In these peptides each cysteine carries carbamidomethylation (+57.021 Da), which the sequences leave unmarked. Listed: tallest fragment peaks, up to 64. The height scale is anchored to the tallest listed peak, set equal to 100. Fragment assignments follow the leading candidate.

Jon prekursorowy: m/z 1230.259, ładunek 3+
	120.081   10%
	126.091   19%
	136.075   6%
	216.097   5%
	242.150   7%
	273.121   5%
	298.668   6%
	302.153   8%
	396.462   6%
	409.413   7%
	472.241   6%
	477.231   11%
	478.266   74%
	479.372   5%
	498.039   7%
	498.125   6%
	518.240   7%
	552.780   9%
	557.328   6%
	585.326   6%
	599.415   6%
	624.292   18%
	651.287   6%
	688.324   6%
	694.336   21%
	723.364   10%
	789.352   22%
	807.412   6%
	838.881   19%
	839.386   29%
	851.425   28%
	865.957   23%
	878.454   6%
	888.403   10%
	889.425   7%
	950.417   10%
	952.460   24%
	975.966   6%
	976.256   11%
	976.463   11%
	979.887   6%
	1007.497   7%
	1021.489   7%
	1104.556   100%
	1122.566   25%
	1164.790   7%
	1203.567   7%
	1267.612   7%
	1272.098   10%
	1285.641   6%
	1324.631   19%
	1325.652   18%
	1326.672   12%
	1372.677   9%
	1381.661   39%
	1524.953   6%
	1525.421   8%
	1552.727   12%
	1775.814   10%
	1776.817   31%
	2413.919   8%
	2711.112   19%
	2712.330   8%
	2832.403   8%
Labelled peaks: 478.27: y4, 694.34: y6 +TD, 807.41: y7 +I, 878.45: y8 +A, 1007.50: y9 +E, 1104.56: y10 +P, 552.78: y10 2+, 1267.61: y11 +Y, 1324.63: y12 +G, 1381.66: y13 +G, 302.15: b2 +(+42.01)-MK, 950.42: b8, 789.35: b15 2+, 838.88: b16 2+ +V, 1775.81: b17 +V, 888.40: b17 2+, 216.10: internal NT, 120.08: immonium F, 136.08: immonium Y, 839.39: b16 2+ 13C
Potential peptides:
1) (+42.01)-MKGYSFGHPSSVAGEVVFNTGLGGYPEAITDPAYK [probable, 90%]
Molecular formula: C168H246N40O52S
Theoretical neutral mass: 3687.7555 Da
Explained intensity: 47%
Bond coverage: 14 of 34
From protein: Carbamoyl-phosphate synthase [ammonia], mitochondrial (CPS1, P31327)
Residues: 56-90
Order not fixed by the main ion series: M1-K2, G3-H8, P9-E15, F18-L22, T30-D31, P32-K35

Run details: This one is from Homo sapiens. Digestion enzyme: trypsin. How were the ions fragmented? By HCD.